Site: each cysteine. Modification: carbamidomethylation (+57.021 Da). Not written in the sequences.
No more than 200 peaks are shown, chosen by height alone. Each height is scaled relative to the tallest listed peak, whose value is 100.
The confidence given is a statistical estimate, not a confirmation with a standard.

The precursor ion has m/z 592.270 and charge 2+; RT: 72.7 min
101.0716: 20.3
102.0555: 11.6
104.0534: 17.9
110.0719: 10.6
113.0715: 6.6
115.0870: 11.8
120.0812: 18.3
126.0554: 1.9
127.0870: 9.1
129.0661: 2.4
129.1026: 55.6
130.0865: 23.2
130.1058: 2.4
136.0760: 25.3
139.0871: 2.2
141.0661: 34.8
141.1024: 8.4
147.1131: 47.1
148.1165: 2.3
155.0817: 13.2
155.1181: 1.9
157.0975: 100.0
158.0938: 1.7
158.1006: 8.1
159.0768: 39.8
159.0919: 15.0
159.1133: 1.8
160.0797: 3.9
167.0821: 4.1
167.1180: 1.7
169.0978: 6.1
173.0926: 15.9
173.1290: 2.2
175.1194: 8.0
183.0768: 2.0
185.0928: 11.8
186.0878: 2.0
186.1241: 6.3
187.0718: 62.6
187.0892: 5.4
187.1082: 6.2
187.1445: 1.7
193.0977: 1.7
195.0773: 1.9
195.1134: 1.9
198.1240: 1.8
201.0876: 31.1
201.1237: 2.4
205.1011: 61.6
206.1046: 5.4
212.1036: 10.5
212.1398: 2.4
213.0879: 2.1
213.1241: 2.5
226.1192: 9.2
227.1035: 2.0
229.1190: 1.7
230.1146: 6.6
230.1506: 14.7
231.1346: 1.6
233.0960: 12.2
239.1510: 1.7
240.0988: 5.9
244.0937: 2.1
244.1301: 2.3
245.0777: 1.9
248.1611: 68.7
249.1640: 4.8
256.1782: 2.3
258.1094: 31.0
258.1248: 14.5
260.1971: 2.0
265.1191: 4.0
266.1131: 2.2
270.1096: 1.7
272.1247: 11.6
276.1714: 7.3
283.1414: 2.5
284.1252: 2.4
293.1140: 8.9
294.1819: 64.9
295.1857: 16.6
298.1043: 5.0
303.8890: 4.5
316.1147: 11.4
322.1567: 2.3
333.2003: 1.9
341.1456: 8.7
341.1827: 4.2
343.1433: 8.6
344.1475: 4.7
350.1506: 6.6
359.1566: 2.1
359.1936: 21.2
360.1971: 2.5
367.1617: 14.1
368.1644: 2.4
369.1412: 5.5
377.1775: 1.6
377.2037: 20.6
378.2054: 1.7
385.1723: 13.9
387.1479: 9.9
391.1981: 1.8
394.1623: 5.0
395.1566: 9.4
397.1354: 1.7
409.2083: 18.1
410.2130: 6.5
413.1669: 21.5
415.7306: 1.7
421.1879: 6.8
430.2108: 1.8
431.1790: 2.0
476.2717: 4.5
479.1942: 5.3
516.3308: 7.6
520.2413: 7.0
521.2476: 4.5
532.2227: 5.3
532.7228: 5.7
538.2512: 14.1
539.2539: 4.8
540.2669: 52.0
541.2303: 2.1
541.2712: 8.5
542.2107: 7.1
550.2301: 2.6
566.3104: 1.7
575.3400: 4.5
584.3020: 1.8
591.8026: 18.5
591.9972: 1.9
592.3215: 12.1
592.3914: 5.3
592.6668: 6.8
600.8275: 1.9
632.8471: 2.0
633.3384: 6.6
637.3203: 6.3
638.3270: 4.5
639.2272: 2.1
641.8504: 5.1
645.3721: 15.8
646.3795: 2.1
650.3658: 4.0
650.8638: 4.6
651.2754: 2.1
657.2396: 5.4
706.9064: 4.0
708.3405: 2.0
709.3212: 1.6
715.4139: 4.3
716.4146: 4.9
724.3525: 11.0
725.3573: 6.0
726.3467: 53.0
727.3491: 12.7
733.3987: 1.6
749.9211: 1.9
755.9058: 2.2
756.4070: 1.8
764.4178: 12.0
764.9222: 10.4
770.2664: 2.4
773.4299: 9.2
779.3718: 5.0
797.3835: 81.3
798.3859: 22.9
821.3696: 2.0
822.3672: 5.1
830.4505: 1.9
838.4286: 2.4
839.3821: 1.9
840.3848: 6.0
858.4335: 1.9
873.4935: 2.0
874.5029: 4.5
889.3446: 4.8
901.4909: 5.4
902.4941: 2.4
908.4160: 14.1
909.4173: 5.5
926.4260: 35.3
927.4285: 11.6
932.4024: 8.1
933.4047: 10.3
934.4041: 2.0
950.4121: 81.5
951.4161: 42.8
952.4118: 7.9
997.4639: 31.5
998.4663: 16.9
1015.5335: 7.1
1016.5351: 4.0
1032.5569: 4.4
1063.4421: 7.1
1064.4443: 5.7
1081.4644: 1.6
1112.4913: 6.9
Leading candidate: ADAEAWYQ(deam)TK - secure, 99%
Theoretical neutral mass: 1182.5193 Da
Bond coverage: 9 of 9
Protein match: Keratin, type II cuticular Hb4 (KRT84, Q9NSB2)
Protein's organism: Homo sapiens
Neutral mass: 1182.525 Da
Annotation:
imm E	102.0555
y1-H2O+	129.1026
y1-NH3+	130.0865
y1-H2O+ isotope	130.1058
imm Y	136.0760
y1+	147.1131
y1+ isotope	148.1165
a2+	159.0768
imm W	159.0919
a2+ isotope	160.0797
b2+	187.0718
a3+	230.1146
y2-H2O+	230.1506
y2-NH3+	231.1346
b3-H2O+	240.0988
y2+	248.1611
y2+ isotope	249.1640
b3+	258.1094
internal AEA	272.1247
internal DAE-H2O	298.1043
internal DAE	316.1147
a4+	359.1566
y3-H2O+	359.1936
y3-H2O+ isotope	360.1971
b4-H2O+	369.1412
y3+	377.2037
y3+ isotope	378.2054
b4+	387.1479
internal YQ(deam)T	394.1623
internal AWY	421.1879
internal WYQ(deam)	479.1942
y4+	540.2669
y4+ isotope	541.2712
internal EAWY	550.2301
y5-H2O+	708.3405
y5-NH3+	709.3212
y5+	726.3467
y5+ isotope	727.3491
y6-H2O+	779.3718
y6+	797.3835
y6+ isotope	798.3859
y7-H2O+	908.4160
y7-H2O+ isotope	909.4173
y7+	926.4260
y7+ isotope	927.4285
y8+	997.4639
y8+ isotope	998.4663
y9+	1112.4913

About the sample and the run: Sample origin: Homo sapiens. Recorded for this sample: material: stimulated saliva; extract: LysC and trypsin digest; method: nano-LC C18 reversed phase, Q Exactive HF, top12 DDA HCD. Digestion: trypsin. Fragmentation type: HCD.